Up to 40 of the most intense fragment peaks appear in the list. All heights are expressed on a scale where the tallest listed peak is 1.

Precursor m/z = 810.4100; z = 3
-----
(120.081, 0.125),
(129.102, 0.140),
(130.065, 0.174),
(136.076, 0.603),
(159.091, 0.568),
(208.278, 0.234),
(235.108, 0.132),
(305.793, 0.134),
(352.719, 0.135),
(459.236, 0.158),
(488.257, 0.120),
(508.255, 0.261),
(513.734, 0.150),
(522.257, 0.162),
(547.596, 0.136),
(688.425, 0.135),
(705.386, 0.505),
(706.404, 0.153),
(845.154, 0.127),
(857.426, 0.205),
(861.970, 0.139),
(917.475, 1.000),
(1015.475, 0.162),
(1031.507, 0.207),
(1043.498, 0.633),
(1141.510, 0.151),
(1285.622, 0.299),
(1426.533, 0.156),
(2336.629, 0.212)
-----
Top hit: IWRDTANWLEINPDTGAISTR
Probability: 0.90
Alternative assignments: nothing close
Modifications: none
Formula: C107H165N31O34
Bonds covered: 6 of 20
From protein: Cadherin-1 (CDH1, P12830)
Position in protein: 525-545
Neutral mass: 2428.208 Da
Order not shown by the fragments: I1-N7, L9-E10, P13-D14, T15-R21
Annotation:
* 917.48 = y9+
* 1043.50 = b8+
* 159.09 = imm. W
* 705.39 = y7+
* 1285.62 = b10+
* 1031.51 = y10+
* 857.43 = b7+
* 522.26 = b8++
* 459.24 = y9++
* 513.73 = b8-NH3++

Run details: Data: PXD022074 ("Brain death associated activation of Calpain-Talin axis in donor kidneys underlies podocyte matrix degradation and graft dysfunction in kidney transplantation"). Sampled organism(s): Homo sapiens. Peptides were produced with trypsin as the protease. The mass spectrometer was Q Exactive HF.